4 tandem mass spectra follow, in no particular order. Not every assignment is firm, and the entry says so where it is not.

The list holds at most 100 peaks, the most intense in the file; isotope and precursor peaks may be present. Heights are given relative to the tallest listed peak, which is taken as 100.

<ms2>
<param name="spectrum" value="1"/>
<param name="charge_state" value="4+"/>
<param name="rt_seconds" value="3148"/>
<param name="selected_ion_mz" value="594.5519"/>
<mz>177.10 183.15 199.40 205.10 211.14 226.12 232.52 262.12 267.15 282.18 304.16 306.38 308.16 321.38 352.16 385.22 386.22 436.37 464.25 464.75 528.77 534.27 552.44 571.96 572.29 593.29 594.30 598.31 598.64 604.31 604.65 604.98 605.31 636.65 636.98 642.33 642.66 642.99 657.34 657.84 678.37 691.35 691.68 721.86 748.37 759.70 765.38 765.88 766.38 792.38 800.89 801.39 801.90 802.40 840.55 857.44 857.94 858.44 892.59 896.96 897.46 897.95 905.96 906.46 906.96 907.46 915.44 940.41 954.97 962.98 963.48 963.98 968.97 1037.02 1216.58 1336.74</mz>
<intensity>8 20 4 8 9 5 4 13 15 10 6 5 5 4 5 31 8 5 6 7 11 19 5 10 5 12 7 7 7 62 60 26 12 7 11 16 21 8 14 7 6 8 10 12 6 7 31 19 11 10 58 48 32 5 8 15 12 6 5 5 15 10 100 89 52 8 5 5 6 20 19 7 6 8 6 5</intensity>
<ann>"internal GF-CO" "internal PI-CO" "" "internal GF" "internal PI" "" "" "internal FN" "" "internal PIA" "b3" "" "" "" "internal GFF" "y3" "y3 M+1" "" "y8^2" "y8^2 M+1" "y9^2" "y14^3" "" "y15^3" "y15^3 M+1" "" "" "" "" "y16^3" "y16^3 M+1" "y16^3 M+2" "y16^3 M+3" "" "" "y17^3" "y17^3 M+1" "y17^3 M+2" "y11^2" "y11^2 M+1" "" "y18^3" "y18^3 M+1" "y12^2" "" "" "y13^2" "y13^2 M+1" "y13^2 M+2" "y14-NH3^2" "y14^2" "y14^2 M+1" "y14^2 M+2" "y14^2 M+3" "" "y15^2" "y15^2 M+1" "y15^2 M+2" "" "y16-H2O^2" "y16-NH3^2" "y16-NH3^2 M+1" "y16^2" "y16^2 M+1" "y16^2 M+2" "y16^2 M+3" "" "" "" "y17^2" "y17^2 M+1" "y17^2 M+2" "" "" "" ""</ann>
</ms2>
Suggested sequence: VGFFNPIASEKEEGTRLDLD(-18.01)R
Assignment confidence: leaning, 80%
Precursor neutral mass: 2374.178 Da

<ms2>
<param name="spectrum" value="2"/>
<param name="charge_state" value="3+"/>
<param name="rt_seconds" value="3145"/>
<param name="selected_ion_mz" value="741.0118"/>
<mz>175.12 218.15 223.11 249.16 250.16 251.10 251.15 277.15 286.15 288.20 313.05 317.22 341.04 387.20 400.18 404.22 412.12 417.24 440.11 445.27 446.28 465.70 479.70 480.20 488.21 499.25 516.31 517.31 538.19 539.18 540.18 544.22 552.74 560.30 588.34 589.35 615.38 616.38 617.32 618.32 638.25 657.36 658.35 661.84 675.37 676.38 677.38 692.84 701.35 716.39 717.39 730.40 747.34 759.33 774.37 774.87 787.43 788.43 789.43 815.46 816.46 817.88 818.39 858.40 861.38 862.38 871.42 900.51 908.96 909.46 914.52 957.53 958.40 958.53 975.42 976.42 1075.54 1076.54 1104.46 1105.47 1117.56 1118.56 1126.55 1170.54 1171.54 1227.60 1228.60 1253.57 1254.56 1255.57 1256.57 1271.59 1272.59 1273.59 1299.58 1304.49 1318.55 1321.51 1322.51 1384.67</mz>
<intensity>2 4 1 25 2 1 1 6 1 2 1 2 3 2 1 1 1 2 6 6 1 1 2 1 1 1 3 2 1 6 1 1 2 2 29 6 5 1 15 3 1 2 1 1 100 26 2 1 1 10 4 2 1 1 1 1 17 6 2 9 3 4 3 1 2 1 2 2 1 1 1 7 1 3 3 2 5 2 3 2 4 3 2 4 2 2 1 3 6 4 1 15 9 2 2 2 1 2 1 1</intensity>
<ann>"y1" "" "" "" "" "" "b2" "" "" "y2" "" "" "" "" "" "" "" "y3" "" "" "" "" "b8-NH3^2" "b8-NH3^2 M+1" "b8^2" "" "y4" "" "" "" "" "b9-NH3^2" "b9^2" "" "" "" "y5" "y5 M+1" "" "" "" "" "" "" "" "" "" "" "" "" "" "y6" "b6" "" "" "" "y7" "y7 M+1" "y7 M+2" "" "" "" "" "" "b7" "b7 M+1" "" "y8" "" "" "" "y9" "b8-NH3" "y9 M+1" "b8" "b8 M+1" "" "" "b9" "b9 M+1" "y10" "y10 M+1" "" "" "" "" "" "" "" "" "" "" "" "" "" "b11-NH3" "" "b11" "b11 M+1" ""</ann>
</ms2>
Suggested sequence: LHVH(+15.99)DENNEC(+57.02)GIGDVVEIR
Assignment confidence: leaning, 65%
Precursor neutral mass: 2220.014 Da

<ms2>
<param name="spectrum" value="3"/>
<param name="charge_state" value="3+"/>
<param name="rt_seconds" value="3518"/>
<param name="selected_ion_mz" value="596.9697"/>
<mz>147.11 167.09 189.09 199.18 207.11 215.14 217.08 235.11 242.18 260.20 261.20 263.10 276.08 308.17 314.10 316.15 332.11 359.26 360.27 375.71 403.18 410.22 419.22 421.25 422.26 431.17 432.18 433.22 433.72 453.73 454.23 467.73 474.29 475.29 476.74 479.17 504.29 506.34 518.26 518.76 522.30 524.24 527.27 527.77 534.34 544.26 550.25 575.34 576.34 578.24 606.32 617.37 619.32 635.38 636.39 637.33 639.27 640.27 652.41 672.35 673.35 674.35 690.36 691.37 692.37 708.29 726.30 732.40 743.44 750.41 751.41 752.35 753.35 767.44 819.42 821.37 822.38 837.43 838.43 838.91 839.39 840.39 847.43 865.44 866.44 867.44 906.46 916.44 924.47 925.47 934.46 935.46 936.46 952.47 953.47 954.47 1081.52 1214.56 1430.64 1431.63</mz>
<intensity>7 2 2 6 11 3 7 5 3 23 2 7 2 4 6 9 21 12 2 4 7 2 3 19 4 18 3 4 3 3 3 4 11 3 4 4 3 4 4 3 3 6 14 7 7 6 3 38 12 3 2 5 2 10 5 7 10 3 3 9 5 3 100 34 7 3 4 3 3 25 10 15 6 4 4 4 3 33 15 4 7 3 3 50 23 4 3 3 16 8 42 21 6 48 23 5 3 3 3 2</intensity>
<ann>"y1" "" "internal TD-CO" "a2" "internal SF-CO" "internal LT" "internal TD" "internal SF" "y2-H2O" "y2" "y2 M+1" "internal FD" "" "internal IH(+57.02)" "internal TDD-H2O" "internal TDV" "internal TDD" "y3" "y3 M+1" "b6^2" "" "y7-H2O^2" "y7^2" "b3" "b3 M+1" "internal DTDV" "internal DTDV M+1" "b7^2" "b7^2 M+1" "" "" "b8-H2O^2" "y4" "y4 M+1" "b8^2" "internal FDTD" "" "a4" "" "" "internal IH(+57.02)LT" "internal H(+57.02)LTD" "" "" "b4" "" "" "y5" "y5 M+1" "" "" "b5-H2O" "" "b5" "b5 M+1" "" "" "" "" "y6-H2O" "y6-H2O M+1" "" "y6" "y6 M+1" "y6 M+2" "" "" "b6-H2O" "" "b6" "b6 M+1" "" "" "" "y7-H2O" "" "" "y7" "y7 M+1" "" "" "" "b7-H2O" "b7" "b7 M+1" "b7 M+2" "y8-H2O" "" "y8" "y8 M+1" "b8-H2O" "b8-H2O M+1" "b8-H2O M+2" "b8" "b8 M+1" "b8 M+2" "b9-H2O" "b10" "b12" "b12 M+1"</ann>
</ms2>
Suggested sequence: IIH(+57.02)LTDDSFDTDVLK
Assignment confidence: fairly confident, 85%
Other contenders: (+57.02)-IIHLTDDSFDTDVLK (doubtful, 5%)
Calculated monoisotopic mass: 1787.8941 Da
Bonds covered: 12 of 14
Precursor neutral mass: 1787.887 Da

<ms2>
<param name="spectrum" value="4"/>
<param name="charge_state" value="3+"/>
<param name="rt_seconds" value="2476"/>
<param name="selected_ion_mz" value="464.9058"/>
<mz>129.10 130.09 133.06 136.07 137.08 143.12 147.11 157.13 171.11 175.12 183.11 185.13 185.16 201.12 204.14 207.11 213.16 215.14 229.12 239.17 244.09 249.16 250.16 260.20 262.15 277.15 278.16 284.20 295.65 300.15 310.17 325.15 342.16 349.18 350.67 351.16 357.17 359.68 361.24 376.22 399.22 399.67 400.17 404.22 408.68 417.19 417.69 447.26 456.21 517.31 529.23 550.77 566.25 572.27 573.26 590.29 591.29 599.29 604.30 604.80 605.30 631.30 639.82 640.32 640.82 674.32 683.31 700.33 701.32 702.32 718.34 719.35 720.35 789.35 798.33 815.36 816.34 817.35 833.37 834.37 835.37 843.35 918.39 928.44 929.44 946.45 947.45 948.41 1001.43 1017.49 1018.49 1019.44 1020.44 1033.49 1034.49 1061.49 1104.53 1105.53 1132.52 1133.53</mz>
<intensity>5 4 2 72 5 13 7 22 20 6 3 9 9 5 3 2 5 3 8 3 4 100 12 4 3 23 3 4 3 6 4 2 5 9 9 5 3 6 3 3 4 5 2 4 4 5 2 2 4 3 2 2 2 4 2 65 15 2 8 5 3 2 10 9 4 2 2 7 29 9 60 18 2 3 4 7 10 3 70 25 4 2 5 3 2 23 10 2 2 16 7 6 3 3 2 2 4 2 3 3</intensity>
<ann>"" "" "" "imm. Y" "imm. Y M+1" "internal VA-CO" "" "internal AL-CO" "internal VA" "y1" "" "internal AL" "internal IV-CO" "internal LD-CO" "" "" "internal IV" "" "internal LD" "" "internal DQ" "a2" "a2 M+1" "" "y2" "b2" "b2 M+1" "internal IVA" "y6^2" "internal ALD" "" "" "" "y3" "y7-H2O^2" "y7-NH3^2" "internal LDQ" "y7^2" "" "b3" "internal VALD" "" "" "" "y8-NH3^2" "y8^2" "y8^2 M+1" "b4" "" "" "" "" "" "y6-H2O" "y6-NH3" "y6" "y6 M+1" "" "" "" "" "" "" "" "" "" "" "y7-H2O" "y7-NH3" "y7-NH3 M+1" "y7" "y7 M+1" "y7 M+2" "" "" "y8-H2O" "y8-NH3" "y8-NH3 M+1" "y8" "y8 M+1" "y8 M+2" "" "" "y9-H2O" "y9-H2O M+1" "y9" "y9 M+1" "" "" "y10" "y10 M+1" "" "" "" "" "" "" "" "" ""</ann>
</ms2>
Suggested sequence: YIVALDQGTT(-18.01)SSR
Assignment confidence: tentative, 60%
Other contenders: YIVALDQGT(-18.01)TSSR (doubtful, 25%)
Precursor neutral mass: 1391.696 Da

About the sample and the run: Digestion protease: trypsin. Instrument: Orbitrap Fusion Lumos, HCD.